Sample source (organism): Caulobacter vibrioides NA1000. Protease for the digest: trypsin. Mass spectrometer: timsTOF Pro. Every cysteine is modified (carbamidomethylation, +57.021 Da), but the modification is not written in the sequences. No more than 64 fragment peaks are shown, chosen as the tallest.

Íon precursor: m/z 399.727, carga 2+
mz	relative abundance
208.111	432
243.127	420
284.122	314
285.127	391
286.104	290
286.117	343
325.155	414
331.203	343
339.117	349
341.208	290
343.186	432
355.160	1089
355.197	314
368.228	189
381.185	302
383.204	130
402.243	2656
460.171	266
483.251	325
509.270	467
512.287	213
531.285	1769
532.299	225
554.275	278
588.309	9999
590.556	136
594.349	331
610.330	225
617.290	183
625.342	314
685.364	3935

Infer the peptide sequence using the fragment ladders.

Neutral precursor mass: 797.439 Da, from m/z 399.727 at charge 2+.

y series (read from the C-terminus; start 19.018, water plus a proton):
y 331.203: +312.185 = maybe R + R
y 402.243: +71.040 = A
y 531.285: +129.042 = E
y 588.309: +57.024 = G
y 685.364: +97.055 = P
From the final y ion to the full peptide (MH+): 113.08 = L/I

So far the sequence reads LPGEA[gap 312.185], with masses in place of the unread parts. Leu and Ile weigh the same, so both are written L.

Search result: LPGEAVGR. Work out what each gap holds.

- VGR: calculated 312.191, observed 312.185
Its calculated mass is 797.440 Da, and the precursor gives 797.439.

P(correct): 99%
Peak assignments: 284.12: int(PGE) | 331.20: y3 | 343.19: y7^2 | 355.16: int(PGEA) | 402.24: y4 | 531.29: y5 | 588.31: y6 | 685.36: y7